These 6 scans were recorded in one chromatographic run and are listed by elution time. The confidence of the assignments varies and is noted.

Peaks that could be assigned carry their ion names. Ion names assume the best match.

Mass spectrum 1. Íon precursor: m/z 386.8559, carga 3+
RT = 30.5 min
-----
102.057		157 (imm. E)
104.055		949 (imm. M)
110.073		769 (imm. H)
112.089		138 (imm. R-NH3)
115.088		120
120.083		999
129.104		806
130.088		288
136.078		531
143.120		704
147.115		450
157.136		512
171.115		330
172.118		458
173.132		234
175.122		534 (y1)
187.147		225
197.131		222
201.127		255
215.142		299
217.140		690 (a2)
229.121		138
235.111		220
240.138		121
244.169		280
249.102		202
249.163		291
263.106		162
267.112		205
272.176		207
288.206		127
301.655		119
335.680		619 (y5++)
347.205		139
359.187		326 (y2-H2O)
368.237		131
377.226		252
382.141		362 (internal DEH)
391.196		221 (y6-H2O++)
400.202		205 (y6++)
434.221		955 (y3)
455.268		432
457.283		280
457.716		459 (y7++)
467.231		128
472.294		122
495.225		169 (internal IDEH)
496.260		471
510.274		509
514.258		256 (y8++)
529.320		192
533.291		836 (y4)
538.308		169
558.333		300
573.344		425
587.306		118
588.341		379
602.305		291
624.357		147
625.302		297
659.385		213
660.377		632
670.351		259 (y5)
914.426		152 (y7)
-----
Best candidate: MIDEHVGW(ox)R
ID confidence: 0.75
Other contenders: none of these (confidence 0.25)

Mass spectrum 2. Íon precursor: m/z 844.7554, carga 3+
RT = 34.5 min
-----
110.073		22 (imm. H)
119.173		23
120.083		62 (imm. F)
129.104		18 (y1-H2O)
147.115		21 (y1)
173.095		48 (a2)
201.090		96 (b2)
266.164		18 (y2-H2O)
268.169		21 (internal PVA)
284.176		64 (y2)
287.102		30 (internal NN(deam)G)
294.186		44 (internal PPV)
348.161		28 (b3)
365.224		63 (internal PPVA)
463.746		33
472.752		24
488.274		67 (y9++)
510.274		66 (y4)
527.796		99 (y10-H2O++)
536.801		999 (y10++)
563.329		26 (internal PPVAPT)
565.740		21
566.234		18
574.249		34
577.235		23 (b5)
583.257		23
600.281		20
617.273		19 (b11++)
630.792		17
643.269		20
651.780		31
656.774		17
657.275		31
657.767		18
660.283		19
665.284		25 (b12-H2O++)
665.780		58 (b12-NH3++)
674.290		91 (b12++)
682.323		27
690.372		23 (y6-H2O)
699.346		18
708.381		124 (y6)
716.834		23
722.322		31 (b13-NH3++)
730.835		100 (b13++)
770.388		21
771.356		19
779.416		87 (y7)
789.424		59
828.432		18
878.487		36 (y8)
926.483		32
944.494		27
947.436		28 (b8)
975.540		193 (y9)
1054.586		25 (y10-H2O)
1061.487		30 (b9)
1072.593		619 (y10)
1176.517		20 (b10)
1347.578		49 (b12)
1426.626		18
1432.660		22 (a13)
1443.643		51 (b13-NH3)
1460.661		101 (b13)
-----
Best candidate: AEFNDNKQNN(deam)GNIPPVAPTPEHK
ID confidence: 0.95

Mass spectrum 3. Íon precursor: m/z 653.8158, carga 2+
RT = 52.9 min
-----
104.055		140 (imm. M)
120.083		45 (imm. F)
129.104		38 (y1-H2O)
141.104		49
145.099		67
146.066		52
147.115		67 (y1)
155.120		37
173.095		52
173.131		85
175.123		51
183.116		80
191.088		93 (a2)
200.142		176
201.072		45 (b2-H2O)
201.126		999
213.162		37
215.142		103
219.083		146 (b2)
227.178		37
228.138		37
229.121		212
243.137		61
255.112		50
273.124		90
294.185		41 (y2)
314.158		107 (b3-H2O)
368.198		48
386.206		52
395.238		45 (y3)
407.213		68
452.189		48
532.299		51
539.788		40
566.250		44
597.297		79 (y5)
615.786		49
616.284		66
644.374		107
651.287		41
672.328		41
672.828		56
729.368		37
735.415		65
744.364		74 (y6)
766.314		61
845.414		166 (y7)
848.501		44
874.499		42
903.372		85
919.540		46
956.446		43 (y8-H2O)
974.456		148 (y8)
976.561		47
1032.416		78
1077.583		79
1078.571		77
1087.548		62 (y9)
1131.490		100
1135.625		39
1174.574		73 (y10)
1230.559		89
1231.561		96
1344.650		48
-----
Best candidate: MSIETFSDTFK selected as M+1
ID confidence: 0.99

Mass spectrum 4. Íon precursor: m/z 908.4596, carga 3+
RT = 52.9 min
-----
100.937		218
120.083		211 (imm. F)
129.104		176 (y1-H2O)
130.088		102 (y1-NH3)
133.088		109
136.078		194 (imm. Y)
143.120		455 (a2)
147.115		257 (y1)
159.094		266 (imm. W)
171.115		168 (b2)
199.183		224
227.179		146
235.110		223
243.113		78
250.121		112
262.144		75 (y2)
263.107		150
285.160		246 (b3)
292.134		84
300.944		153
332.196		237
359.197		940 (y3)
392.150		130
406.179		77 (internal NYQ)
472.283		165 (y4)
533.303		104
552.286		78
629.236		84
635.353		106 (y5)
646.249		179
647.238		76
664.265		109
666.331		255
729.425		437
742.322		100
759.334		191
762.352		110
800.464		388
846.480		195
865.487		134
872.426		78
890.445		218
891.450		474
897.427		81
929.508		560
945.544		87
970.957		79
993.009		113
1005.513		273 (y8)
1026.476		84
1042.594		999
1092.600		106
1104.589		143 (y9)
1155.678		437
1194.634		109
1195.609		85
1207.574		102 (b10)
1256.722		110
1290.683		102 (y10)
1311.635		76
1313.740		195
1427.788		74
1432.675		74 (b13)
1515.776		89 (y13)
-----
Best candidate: GINYQYPHSFPGAWVNQQYLPDK selected as M+1
ID confidence: 0.99

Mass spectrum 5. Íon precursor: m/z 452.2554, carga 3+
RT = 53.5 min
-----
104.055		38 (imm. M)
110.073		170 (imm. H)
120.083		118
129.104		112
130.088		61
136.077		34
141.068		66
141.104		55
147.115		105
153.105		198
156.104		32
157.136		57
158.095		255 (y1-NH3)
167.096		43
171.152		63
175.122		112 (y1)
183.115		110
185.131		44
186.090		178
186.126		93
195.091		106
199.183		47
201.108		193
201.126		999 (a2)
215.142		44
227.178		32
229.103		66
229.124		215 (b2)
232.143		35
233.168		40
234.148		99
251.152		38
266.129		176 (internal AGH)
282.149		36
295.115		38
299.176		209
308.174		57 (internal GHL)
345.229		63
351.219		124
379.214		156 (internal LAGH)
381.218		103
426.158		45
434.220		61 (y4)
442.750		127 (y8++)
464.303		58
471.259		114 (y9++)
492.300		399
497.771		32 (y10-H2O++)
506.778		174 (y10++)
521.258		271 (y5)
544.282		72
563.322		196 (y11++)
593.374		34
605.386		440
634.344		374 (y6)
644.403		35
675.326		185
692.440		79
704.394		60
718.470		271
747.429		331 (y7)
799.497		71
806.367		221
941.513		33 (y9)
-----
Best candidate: DLLAGHLLSGMAR selected as M+1
ID confidence: 0.99

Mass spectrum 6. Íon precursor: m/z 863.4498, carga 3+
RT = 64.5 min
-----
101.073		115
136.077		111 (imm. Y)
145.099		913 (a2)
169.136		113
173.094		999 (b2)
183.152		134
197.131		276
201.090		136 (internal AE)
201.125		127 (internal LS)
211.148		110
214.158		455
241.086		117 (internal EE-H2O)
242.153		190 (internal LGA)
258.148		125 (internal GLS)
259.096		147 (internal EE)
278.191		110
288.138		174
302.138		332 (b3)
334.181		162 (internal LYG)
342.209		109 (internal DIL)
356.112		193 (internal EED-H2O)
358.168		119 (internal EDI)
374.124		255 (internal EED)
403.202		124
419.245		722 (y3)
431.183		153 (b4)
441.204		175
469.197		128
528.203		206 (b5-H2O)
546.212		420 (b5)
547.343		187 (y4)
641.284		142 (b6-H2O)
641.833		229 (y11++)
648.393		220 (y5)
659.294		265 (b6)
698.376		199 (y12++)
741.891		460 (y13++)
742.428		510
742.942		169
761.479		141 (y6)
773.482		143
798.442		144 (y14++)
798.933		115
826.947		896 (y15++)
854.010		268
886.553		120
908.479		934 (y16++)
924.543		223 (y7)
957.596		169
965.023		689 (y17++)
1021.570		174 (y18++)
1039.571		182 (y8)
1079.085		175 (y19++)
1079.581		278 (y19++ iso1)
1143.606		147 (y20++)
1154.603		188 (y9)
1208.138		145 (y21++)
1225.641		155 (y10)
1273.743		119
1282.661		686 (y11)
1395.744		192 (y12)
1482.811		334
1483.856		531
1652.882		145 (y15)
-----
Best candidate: TAEEDILYGLSLGADDYLTKPFR selected as M+1
ID confidence: 0.99

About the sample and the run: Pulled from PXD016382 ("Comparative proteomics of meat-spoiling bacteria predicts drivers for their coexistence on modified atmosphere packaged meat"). The sample: material: bacterial cells; medium: meat simulation medium; time: exponential growth phase. Proteolysis was carried out with trypsin. Setup: Q Exactive HF-X, HCD.